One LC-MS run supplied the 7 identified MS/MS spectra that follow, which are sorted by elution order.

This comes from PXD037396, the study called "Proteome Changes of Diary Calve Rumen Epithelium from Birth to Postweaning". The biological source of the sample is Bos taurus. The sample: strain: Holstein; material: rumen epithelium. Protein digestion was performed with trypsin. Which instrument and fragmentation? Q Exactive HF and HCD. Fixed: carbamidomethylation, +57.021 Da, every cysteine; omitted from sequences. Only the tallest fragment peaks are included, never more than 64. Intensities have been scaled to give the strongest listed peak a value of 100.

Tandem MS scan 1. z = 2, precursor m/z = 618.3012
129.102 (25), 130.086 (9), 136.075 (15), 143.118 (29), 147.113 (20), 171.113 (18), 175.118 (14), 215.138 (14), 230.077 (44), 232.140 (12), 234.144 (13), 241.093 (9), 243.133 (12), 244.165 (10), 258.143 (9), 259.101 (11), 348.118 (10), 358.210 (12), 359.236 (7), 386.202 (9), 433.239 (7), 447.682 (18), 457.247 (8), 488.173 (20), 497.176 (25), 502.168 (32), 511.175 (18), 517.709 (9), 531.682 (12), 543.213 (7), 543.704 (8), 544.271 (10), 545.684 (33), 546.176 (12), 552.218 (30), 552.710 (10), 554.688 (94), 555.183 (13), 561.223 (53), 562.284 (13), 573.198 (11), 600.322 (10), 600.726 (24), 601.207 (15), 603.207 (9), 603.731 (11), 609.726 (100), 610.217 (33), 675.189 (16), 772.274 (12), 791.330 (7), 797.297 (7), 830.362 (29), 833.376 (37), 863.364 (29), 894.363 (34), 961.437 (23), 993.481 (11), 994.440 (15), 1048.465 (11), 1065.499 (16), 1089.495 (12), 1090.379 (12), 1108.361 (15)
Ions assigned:
147.113,y_1
1065.499,y_8
171.113,b_2
833.376,b_7
961.437,b_8
1089.495,b_9
129.102,y_1-H2O
130.086,y_1-NH3
258.143,y_2-NH3
386.202,y_3-NH3
1048.465,y_8-NH3
143.118,a_2
Call: AVEDRFDQQK [highly likely, 90%]
Formula: C52H82N16O19
Error: -5.1 ppm
Bonds covered: 4 of 9
Observed mass: 1234.588 Da

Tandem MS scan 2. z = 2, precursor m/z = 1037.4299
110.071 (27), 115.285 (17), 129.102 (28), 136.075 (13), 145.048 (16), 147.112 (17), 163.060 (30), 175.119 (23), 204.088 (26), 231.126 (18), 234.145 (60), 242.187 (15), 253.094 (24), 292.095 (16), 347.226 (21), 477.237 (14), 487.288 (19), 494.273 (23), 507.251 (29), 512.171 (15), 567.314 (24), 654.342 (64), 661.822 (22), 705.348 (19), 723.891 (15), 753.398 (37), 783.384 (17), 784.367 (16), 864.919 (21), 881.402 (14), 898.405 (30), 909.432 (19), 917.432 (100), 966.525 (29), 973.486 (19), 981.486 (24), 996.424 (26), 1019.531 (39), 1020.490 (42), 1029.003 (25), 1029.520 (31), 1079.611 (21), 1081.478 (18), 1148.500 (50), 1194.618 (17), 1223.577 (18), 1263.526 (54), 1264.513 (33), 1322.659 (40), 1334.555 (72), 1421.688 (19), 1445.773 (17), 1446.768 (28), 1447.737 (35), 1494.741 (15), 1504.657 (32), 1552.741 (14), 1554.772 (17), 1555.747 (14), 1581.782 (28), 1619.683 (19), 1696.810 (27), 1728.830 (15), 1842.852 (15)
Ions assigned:
175.119,y_1
507.251,y_5
784.367,y_7
898.405,y_8
1148.500,y_10
1263.526,y_11
1334.555,y_12
1504.657,y_14
1619.683,y_15
292.095,b_3
136.075,imm(Y)
Call: GSM[Oxidation]YDGLADSYNNYGTSSR [almost certain, 99%]
Formula: C85H124N24O35S
Error: +3.4 ppm
Bonds covered: 10 of 18
Observed mass: 2072.845 Da

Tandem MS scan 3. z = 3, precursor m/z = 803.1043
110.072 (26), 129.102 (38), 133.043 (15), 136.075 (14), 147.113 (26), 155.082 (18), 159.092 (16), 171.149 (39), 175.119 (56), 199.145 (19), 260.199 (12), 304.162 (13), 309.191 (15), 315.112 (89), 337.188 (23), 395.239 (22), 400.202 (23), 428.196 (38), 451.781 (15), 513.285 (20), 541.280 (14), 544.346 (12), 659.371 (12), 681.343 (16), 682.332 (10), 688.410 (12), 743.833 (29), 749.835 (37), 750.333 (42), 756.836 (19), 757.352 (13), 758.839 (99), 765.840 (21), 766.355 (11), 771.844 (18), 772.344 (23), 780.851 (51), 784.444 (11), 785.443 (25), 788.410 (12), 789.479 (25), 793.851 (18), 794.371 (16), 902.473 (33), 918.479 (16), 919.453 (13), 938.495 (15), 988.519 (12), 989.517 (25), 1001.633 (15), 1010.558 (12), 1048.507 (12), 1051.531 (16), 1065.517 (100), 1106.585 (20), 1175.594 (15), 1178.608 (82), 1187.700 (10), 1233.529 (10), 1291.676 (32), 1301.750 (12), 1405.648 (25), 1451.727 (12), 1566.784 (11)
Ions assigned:
147.113,y_1
938.495,y_8
1106.585,y_10
789.479,b_7
395.239,b_7(2+)
451.781,b_8(2+)
1001.633,b_9
1187.700,b_11
1301.750,b_12
129.102,y_1-H2O
337.188,b_6-NH3(2+)
110.072,imm(H)
136.075,imm(Y)
Call: RPHLSVVLVGENPASQSYVLNK [highly likely, 90%]
Formula: C107H175N31O32
Error: -4.5 ppm
Bonds covered: 7 of 21
Observed mass: 2406.291 Da
Another precursor seems to contribute: GPCIIYNEDNGIIK (2+), giving b_2 155.082, y_2 260.199, b_3 315.112, b_4 428.196, b_5 541.280, y_5 544.346, y_6 659.371, y_9 1065.517, y_10 1178.608, b_11 1233.529, y_12 1451.727

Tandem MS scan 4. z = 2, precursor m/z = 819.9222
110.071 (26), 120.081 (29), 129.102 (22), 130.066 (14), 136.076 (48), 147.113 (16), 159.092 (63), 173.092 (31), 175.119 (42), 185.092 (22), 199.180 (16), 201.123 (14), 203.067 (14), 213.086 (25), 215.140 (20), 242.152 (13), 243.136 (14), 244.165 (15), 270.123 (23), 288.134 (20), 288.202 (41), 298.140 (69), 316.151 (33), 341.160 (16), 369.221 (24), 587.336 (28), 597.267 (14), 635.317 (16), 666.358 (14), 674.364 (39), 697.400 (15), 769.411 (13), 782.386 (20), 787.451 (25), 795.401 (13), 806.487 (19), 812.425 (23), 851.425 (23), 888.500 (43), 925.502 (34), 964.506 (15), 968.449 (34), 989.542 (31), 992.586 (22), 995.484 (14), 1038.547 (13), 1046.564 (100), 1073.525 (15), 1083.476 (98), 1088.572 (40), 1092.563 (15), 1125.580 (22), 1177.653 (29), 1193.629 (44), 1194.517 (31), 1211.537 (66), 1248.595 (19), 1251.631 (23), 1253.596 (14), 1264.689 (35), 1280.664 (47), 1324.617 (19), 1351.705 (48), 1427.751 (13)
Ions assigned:
175.119,y_1
587.336,y_5
674.364,y_6
787.451,y_7
888.500,y_8
989.542,y_9
1046.564,y_10
1193.629,y_11
1280.664,y_12
1351.705,y_13
288.134,b_2
270.123,b_2-H2O
341.160,b_3-H2O
120.081,imm(F)
159.092,imm(W)
Call: WTASFGTTLSPALMR [almost certain, 99%]
Formula: C74H115N19O21S
Error: +3.8 ppm
Bonds covered: 10 of 14
Observed mass: 1637.830 Da
Another precursor seems to contribute: DSLLQDGEFTMDLR (2+), giving b_2 203.067, y_2 288.202, b_3 316.151, y_5 635.317, y_6 782.386, y_8 968.449, y_9 1083.476, y_10 1211.537, y_11 1324.617

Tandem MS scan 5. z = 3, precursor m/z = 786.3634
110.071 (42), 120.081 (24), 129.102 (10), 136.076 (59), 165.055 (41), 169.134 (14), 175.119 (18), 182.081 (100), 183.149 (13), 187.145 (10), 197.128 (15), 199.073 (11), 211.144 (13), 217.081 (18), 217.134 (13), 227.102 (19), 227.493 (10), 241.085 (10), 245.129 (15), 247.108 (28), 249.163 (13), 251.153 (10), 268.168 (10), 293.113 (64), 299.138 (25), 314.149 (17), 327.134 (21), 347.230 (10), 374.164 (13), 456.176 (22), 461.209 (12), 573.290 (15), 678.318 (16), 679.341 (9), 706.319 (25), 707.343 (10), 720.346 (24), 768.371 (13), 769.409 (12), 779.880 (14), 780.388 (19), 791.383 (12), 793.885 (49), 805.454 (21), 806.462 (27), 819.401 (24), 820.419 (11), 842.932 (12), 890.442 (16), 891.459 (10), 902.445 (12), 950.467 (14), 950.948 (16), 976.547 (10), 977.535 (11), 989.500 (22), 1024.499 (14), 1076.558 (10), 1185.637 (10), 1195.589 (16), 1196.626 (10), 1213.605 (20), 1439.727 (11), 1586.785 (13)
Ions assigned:
182.081,y_1
327.134,b_2
456.176,b_3
706.319,b_5
819.401,b_6
890.442,b_7
989.500,b_8
1213.605,b_10
720.346,b_12(2+)
793.885,b_13(2+)
293.113,y_2-H2O
1195.589,b_10-H2O
950.467,b_16-H2O(2+)
299.138,a_2
217.081,SE internal
217.134,FP-CO internal
227.102,PE internal
245.129,FP internal
110.071,imm(H)
120.081,imm(F)
136.076,imm(Y)
Call: YYELHLAVSHPEFPFSEEY [almost certain, 99%]
Formula: C113H149N23O33
Error: -0.2 ppm
Bonds covered: 10 of 18
Observed mass: 2356.068 Da

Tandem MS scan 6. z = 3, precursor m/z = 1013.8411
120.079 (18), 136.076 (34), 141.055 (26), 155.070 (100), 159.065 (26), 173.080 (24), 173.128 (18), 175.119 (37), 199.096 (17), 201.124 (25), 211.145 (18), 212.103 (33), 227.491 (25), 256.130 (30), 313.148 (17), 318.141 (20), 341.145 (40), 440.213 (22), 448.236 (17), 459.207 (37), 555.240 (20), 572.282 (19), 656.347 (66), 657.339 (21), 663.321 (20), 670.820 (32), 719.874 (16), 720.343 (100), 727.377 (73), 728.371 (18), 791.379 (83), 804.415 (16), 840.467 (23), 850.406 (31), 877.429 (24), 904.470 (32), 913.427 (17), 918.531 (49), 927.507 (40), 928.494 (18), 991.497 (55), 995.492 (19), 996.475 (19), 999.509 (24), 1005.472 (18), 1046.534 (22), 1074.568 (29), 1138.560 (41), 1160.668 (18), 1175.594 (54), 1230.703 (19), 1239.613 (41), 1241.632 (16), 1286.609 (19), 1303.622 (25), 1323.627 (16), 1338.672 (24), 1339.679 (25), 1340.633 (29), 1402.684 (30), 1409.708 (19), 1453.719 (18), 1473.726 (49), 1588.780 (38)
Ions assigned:
175.119,y_1
663.321,y_5
720.343,y_6
791.379,y_7
904.470,y_8
991.497,y_9
1138.560,y_10
1239.613,y_11
1402.684,y_12
1473.726,y_13
877.429,b_9
1340.633,b_13
1453.719,b_14
656.347,y_6-CH4SO
840.467,y_8-CH4SO
1074.568,y_10-CH4SO
1338.672,y_12-CH4SO
1409.708,y_13-CH4SO
728.371,y_13-H2O(2+)
256.130,b_3-H2O
1323.627,b_13-NH3
120.079,imm(F)
136.076,imm(Y)
1339.679,y_12-CH4SO 13C
Call: SSVSSTTNLYTQALLAYTFSLAGNM[Oxidation]NIR [highly likely, 90%]
Formula: C132H211N35O45S
Error: -0.1 ppm
Bonds covered: 13 of 27
Observed mass: 3038.501 Da

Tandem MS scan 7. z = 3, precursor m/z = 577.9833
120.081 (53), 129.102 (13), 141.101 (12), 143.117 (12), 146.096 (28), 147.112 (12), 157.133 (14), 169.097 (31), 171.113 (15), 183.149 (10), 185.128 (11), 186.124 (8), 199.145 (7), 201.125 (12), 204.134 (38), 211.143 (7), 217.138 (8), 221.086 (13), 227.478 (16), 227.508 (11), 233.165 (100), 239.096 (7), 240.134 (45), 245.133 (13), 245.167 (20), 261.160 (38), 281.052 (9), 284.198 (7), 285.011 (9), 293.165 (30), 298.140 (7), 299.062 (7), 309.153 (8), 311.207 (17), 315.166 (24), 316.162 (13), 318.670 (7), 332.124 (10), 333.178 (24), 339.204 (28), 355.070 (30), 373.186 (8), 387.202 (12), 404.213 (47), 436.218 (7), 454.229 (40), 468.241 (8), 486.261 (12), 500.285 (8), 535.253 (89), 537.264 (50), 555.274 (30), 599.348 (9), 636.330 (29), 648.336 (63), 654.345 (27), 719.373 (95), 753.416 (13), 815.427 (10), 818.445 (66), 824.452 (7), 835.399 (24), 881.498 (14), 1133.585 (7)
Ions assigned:
147.112,y_1
204.134,y_2
333.178,y_3
404.213,y_4
535.253,y_5
648.336,y_6
719.373,y_7
818.445,y_8
1133.585,y_11
261.160,b_2
500.285,b_5
599.348,b_6
815.427,b_8
129.102,y_1-H2O
186.124,y_2-H2O
315.166,y_3-H2O
316.162,y_6-NH3(2+)
233.165,a_2
141.101,PA-CO internal
143.117,AV-CO internal
157.133,AI-CO internal
169.097,PA internal
171.113,AV internal
185.128,AI internal
199.145,VV internal
201.125,TV internal
217.138,IM-CO internal
240.134,PAA internal
245.133,IM internal
284.198,VAI internal
332.124,MAE internal
339.204,PAAV internal
387.202,FPAA internal
454.229,PAAVD internal
555.274,PAAVDT internal
120.081,imm(F)
Call: LFPAAVDTVVAIMAEGK [almost certain, 99%]
Formula: C79H130N18O23S
Error: +0.2 ppm
Bonds covered: 12 of 16
Observed mass: 1730.928 Da